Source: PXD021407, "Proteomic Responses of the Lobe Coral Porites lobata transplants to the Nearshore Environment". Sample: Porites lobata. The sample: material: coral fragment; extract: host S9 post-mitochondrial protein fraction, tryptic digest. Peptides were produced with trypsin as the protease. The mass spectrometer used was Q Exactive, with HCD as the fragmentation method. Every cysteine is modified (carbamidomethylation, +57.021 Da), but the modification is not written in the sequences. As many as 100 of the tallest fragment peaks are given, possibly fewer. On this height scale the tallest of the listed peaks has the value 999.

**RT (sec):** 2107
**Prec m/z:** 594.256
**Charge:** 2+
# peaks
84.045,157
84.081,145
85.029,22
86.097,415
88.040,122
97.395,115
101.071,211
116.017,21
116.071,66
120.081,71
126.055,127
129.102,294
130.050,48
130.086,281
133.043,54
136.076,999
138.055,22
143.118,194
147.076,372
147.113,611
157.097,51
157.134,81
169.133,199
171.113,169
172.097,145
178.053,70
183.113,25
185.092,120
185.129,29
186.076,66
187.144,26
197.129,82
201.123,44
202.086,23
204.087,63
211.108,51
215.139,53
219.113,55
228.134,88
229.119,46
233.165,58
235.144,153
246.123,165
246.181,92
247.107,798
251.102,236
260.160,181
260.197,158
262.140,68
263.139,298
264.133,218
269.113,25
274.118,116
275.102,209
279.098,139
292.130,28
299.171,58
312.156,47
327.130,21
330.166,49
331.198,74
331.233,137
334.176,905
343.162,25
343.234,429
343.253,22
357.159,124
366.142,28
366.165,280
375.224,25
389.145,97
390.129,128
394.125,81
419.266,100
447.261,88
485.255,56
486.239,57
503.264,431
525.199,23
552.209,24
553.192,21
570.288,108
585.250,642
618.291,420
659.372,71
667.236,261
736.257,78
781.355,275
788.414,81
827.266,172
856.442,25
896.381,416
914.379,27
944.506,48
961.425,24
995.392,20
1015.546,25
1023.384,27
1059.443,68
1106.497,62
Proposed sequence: QYDYDCPVK (very high)
Chemical formula: C52H74N12O18S
Matched intensity: 53%
Organism: Porites lobata
Termini: one end was not made by the enzyme
Residues whose order the peaks leave open: none
Interpreted peaks: 84.05 [immonium Q-NH3]; 84.08 [immonium K-NH3]; 88.04 [immonium D]; 101.07 [a1]; 129.10 [y1-H2O]; 130.09 [y1-NH3]; 133.04 [immonium C(cam)]; 136.08 [immonium Y]; 147.11 [y1]; 169.13 [internal PV-CO]; 197.13 [internal PV]; 246.18 [y2]; 251.10 [internal YD-CO]; 264.13 [a2]; 274.12 [b2-H2O]; 275.10 [b2-NH3]; 279.10 [internal YD]; 292.13 [b2]; 343.23 [y3]; 357.16 [internal CPV]; 389.15 [b3-H2O]; 390.13 [b3-NH3]; 394.13 [internal DYD]; 485.26 [y4-H2O]; 486.24 [y4-NH3]; 503.26 [y4]; 552.21 [b4-H2O]; 553.19 [b4-NH3]; 585.25 [parent-H2O++]; 618.29 [y5]; 667.24 [b5-H2O]; 781.36 [y6]; 827.27 [b6-H2O]; 896.38 [y7]; 1023.38 [b8-H2O]; 1059.44 [y8]